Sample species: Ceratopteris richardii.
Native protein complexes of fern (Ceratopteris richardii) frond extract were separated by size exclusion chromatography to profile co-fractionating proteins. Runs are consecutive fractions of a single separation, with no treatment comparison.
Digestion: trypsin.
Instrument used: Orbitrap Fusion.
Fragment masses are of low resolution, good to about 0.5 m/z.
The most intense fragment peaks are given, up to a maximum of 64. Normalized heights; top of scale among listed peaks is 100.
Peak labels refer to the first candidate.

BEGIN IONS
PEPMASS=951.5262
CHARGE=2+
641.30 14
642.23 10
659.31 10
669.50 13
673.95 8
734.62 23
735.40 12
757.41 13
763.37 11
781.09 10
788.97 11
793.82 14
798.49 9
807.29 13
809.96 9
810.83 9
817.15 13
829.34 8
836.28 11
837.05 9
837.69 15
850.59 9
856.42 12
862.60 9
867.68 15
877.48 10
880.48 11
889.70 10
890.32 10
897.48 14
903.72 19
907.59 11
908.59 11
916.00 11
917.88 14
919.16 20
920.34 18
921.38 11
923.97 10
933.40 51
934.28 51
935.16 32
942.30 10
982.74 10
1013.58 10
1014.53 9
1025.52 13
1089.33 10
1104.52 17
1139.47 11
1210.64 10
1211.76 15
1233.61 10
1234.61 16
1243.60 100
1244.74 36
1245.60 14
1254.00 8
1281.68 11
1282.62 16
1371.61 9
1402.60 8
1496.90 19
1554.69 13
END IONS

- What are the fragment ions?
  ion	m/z
y7	669.50
y8 +E	798.49
y9 +V	897.48
y11 +AG	1025.52
y12 +N	1139.47
y13 +A	1210.64
y14 +A	1281.68
y14++	641.30
y17++ +HTI	817.15
y18++ +T	867.68
y19++ +P	916.00
b8	763.37
b9 +N	877.48
b12 +AGV	1104.52
b13 +E	1233.61
y9-NH3	880.48

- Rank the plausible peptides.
  APTHTIAANAGVEGPVVIGK
Certainty: confident, 99%
Next best: nothing close